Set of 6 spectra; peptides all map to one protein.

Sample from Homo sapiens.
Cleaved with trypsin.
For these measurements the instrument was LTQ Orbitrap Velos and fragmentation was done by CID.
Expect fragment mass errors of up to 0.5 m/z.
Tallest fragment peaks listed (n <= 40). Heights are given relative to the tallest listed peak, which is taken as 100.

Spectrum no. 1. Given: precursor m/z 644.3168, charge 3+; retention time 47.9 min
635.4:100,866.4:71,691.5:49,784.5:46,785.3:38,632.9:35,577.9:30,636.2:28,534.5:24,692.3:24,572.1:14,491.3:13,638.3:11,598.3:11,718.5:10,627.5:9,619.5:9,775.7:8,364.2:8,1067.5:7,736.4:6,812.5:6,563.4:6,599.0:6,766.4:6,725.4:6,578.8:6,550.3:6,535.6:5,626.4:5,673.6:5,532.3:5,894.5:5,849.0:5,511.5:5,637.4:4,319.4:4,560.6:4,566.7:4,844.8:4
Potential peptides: {"SLYWSVKPASSSFGSEAK": "99%"}
Interpreted peaks:
635.4:100 [?],866.4:71 [y16++],691.5:49 [y14++],784.5:46 [y15++],785.3:38 [?],632.9:35 [?],577.9:30 [y16+++],636.2:28 [?],534.5:24 [y11++],692.3:24 [?],572.1:14 [?],491.3:13 [y5],638.3:11 [y6],598.3:11 [y12++],718.5:10 [b6-H2O],627.5:9 [?],619.5:9 [?],775.7:8 [?],364.2:8 [b3],1067.5:7 [y11],736.4:6 [b6],812.5:6 [y8],563.4:6 [?],599.0:6 [?],766.4:6 [?],725.4:6 [y7],578.8:6 [?],550.3:6 [b4],535.6:5 [?],626.4:5 [?],673.6:5 [?],532.3:5 [b4-H2O],894.5:5 [?],849.0:5 [?],511.5:5 [?],637.4:4 [b5],319.4:4 [?],560.6:4 [b10++],566.7:4 [?],844.8:4 [?]

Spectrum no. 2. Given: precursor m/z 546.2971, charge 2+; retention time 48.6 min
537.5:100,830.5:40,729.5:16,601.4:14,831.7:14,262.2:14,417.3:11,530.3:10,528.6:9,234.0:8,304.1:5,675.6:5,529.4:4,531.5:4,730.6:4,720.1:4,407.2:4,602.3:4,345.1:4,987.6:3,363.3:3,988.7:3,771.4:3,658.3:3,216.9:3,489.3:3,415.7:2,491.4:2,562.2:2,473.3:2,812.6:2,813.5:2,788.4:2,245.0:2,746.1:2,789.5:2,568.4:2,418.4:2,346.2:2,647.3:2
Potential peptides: {"NFTQALLER": "99%"}
Interpreted peaks:
537.5:100 [p-H2O++],830.5:40 [y7],729.5:16 [y6],601.4:14 [y5],831.7:14 [y7 isotope],262.2:14 [b2],417.3:11 [y3],530.3:10 [y4],528.6:9 [?],234.0:8 [a2],304.1:5 [y2],675.6:5 [?],529.4:4 [?],531.5:4 [y4 isotope],730.6:4 [y6 isotope],720.1:4 [?],407.2:4 [?],602.3:4 [y5 isotope],345.1:4 [b3-H2O],987.6:3 [?],363.3:3 [b3],988.7:3 [?],771.4:3 [b7-NH3],658.3:3 [b6-NH3],216.9:3 [?],489.3:3 [y8++],415.7:2 [y7++],491.4:2 [b4],562.2:2 [b5],473.3:2 [b4-H2O],812.6:2 [y7-H2O],813.5:2 [?],788.4:2 [b7],245.0:2 [b2-NH3],746.1:2 [?],789.5:2 [?],568.4:2 [?],418.4:2 [y3 isotope],346.2:2 [?],647.3:2 [?]

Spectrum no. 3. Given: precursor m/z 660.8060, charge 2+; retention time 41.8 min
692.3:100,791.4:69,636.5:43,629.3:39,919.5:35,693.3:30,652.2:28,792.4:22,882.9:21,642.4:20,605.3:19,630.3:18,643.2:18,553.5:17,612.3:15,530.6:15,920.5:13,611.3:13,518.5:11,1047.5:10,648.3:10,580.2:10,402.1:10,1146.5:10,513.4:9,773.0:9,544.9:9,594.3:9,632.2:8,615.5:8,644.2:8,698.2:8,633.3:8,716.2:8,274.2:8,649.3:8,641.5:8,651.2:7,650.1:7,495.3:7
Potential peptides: {"GSAWQVSSEDVR": "99%"}
Interpreted peaks:
692.3:100 [y6],791.4:69 [y7],636.5:43 [?],629.3:39 [b6],919.5:35 [y8],693.3:30 [y6 isotope],652.2:28 [?],792.4:22 [y7 isotope],882.9:21 [?],642.4:20 [?],605.3:19 [y5],630.3:18 [b6 isotope],643.2:18 [?],553.5:17 [y9++],612.3:15 [b6-NH3],530.6:15 [?],920.5:13 [y8 isotope],611.3:13 [b6-H2O],518.5:11 [?],1047.5:10 [b10],648.3:10 [?],580.2:10 [?],402.1:10 [b4],1146.5:10 [b11],513.4:9 [b5-NH3],773.0:9 [?],544.9:9 [?],594.3:9 [?],632.2:8 [y11++],615.5:8 [?],644.2:8 [?],698.2:8 [b7-H2O],633.3:8 [?],716.2:8 [b7],274.2:8 [y2],649.3:8 [?],641.5:8 [?],651.2:7 [?],650.1:7 [?],495.3:7 [?]

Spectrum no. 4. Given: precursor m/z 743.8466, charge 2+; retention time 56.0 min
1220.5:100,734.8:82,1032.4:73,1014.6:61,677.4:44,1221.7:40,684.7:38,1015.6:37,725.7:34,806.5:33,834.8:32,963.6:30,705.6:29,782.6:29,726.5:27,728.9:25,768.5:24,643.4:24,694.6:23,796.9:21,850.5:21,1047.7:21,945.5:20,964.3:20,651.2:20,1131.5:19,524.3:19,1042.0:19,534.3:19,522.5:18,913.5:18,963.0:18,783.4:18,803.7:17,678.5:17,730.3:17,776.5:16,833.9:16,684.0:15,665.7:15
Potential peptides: {"ELLVSYEEEQFT": "99%"}
Interpreted peaks:
1220.5:100 [b10],734.8:82 [p-H2O++],1032.4:73 [y8],1014.6:61 [?],677.4:44 [?],1221.7:40 [b10 isotope],684.7:38 [?],1015.6:37 [?],725.7:34 [?],806.5:33 [?],834.8:32 [b7],963.6:30 [b8],705.6:29 [b6],782.6:29 [y6],726.5:27 [?],728.9:25 [?],768.5:24 [?],643.4:24 [?],694.6:23 [?],796.9:21 [?],850.5:21 [?],1047.7:21 [?],945.5:20 [y7],964.3:20 [?],651.2:20 [?],1131.5:19 [y9],524.3:19 [y4],1042.0:19 [?],534.3:19 [?],522.5:18 [?],913.5:18 [?],963.0:18 [?],783.4:18 [y6 isotope],803.7:17 [?],678.5:17 [?],730.3:17 [?],776.5:16 [?],833.9:16 [?],684.0:15 [?],665.7:15 [?]

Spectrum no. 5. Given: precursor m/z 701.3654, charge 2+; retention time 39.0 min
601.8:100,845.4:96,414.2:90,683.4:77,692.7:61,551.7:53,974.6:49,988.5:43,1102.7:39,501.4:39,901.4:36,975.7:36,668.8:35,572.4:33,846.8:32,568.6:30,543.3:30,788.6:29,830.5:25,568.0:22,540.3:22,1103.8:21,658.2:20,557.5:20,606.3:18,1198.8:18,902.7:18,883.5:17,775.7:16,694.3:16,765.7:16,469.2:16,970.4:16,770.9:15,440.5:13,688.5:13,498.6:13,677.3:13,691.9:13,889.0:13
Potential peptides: {"SLVQEGSEASPIGK": "99%"}
Interpreted peaks:
601.8:100 [y12++],845.4:96 [y9],414.2:90 [y4],683.4:77 [b7-H2O],692.7:61 [p-H2O++],551.7:53 [y11++],974.6:49 [y10],988.5:43 [b10],1102.7:39 [y11],501.4:39 [y5],901.4:36 [b9],975.7:36 [y10 isotope],668.8:35 [?],572.4:33 [y6],846.8:32 [?],568.6:30 [?],543.3:30 [?],788.6:29 [y8],830.5:25 [b8],568.0:22 [?],540.3:22 [b5-NH3],1103.8:21 [y11 isotope],658.2:20 [y13++],557.5:20 [b5],606.3:18 [?],1198.8:18 [b12],902.7:18 [?],883.5:17 [b9-H2O],775.7:16 [?],694.3:16 [?],765.7:16 [?],469.2:16 [?],970.4:16 [b10-H2O],770.9:15 [?],440.5:13 [?],688.5:13 [?],498.6:13 [?],677.3:13 [?],691.9:13 [?],889.0:13 [?]

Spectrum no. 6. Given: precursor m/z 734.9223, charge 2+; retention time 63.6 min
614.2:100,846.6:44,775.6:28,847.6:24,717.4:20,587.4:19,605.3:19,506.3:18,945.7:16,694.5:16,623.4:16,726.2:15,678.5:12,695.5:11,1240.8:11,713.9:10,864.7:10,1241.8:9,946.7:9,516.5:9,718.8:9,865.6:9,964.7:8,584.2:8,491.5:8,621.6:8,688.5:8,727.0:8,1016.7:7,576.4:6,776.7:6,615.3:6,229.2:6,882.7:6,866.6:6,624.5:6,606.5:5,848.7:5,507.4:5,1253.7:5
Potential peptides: {"ELPLAVASTADLIR": "99%"}
Interpreted peaks:
614.2:100 [y12++],846.6:44 [y8],775.6:28 [y7],847.6:24 [y8 isotope],717.4:20 [?],587.4:19 [y5],605.3:19 [?],506.3:18 [b5-H2O],945.7:16 [y9],694.5:16 [b7],623.4:16 [b6],726.2:15 [p-H2O++],678.5:12 [?],695.5:11 [?],1240.8:11 [?],713.9:10 [?],864.7:10 [b9-H2O],1241.8:9 [?],946.7:9 [y9 isotope],516.5:9 [y4],718.8:9 [?],865.6:9 [?],964.7:8 [?],584.2:8 [?],491.5:8 [?],621.6:8 [?],688.5:8 [y6],727.0:8 [?],1016.7:7 [y10],576.4:6 [?],776.7:6 [y7 isotope],615.3:6 [?],229.2:6 [?],882.7:6 [b9],866.6:6 [?],624.5:6 [b6 isotope],606.5:5 [?],848.7:5 [?],507.4:5 [b5-H2O isotope],1253.7:5 [?]

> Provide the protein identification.
Ribosomal biogenesis protein LAS1L (LAS1L, Q9Y4W2).

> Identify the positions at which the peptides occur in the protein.
ELPLAVASTADLIR (83-96), ELLVSYEEEQFT (271-282), NFTQALLER (393-401), SLVQEGSEASPIGK (514-527), SLYWSVKPASSSFGSEAK (534-551), GSAWQVSSEDVR (635-646).

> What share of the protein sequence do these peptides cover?
A total of 79 of 734 residues (11%).